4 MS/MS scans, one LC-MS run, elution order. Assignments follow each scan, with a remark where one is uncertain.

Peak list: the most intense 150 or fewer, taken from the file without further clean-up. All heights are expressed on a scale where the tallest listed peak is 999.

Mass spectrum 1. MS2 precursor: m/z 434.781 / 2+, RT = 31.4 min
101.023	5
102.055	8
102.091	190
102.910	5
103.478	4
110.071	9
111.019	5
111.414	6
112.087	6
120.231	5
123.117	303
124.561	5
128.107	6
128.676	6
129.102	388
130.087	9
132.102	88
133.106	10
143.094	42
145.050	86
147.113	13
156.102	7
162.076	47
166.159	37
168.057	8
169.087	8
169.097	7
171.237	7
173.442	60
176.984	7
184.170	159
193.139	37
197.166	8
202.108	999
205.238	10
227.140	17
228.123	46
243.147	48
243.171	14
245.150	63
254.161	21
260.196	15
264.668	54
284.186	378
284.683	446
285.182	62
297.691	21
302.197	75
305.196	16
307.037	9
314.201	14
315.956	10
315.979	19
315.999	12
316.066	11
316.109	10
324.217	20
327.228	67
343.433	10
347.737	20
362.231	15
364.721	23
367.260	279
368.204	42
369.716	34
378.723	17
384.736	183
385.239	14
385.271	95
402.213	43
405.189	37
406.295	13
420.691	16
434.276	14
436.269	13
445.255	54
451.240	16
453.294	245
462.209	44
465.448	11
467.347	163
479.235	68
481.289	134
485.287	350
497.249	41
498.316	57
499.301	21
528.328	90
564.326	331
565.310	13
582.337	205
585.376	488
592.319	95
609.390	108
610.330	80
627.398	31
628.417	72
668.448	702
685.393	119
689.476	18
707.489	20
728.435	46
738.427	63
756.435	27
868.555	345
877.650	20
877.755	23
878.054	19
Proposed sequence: unassigned

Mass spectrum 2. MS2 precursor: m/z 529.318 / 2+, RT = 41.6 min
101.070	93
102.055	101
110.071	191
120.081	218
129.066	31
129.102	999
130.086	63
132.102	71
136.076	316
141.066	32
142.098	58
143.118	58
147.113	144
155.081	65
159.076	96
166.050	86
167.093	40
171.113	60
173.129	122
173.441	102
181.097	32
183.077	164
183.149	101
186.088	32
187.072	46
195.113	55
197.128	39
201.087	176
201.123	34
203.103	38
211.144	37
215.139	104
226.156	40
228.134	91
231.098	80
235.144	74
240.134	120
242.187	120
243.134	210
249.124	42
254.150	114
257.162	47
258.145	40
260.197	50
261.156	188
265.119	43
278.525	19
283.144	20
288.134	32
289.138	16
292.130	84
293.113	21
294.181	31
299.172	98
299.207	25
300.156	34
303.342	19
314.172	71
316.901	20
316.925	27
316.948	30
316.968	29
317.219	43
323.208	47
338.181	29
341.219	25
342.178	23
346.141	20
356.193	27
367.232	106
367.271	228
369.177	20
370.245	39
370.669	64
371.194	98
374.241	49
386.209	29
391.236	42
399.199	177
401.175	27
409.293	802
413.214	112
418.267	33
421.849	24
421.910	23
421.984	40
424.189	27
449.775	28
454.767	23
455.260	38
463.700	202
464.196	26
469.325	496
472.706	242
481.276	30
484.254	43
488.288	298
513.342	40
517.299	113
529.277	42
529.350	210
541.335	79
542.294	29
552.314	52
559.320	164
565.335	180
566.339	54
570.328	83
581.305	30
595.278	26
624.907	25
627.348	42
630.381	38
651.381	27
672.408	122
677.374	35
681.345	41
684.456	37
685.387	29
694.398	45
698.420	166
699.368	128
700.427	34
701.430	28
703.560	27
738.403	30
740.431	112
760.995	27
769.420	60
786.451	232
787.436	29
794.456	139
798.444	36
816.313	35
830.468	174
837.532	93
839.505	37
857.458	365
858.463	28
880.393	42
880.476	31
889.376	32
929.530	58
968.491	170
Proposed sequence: KVAELKQEL [0.75]; else KLGELQEKL [0.10]; else anything else [0.15]
Different peptides fit this precursor.
Assignments under the best match:
132.102 y(1)
517.299 y(4)
630.381 y(5)
830.468 y(7)
929.530 y(8)
299.207 b(3)
541.335 b(5)
243.134 y(2)-H2O
371.194 y(3)-H2O
211.144 b(2)-NH3
454.767 b(8)-H2O++
455.260 b(8)-NH3++
513.342 a(5)
101.070 imm(Q)
102.055 imm(E)
Likely interfering peptide: ASINLNAINK (2+, m/z 529.31): y(1) 147.113, b(2) 159.076, y(2) 261.156, y(3) 374.241, y(5) 559.320, y(6) 672.408, y(7) 786.451

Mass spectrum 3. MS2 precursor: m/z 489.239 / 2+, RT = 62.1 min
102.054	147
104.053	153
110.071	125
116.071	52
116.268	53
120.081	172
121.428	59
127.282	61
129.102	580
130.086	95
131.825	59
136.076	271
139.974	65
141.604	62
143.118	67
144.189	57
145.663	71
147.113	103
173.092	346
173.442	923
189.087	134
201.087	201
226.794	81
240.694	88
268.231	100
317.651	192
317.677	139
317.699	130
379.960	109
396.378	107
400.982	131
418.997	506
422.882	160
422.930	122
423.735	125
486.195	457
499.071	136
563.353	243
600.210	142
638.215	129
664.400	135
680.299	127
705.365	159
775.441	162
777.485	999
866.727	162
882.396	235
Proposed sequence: no confident match

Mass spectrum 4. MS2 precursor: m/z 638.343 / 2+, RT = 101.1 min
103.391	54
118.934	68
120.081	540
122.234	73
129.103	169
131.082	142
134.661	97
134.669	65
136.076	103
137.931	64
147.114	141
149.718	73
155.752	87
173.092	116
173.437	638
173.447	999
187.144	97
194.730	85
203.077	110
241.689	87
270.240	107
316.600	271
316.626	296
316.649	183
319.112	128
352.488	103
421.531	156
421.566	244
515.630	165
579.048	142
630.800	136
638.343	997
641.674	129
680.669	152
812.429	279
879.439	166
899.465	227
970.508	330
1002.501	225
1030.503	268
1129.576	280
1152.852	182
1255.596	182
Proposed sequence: none found

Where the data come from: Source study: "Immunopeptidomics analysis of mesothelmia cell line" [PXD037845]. The sample material stems from Homo sapiens. These are peptides measured without any protease digest. Mass spectrometer: Orbitrap Fusion.